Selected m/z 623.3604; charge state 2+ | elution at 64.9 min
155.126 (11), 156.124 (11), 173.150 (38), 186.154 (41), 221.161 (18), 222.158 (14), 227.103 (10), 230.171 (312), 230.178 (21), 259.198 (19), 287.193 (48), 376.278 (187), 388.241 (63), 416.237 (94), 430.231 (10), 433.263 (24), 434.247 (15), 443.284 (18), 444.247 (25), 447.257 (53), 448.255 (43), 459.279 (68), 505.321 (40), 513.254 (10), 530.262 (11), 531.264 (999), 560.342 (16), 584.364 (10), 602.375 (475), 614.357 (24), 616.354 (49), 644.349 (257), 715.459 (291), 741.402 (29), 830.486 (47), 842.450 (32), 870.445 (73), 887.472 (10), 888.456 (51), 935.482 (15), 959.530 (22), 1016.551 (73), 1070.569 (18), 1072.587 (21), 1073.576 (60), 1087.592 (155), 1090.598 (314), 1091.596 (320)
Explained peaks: {"227.103": "internal PE", "230.171": "tag ion", "259.198": "a1", "287.193": "b1", "376.278": "y1", "388.241": "a2", "416.237": "b2", "505.321": "y2", "513.254": "b3-H2O", "531.264": "b3", "584.364": "y3-H2O", "602.375": "y3", "614.357": "precursor-H2O^2+", "616.354": "a4", "644.349": "b4", "715.459": "y4", "741.402": "b5", "830.486": "y5", "842.450": "a6", "870.445": "b6", "959.530": "y6"}
Proposed peptides:
1. [+229.1629]-GEDLPEK[+229.1629]: high, 99%
Modifications: a TMT 6/10/11-plex tag on the N-terminus and a TMT 6/10/11-plex tag on K7 | Backbone bonds with an ion: 6 of 6 | Species: Desulfitobacterium hafniense | Neutral mass: 1244.706 Da

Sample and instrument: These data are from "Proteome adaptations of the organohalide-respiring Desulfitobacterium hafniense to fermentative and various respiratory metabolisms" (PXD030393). Organism(s): Desulfitobacterium hafniense DCB-2. Conditions of this sample: strain: DCB-2; material: cells; extract: OFF-Gel peptide fraction; fraction: 01. Peptides were produced with trypsin as the protease. Fragment spectra were generated by HCD and measured on Orbitrap Fusion Lumos.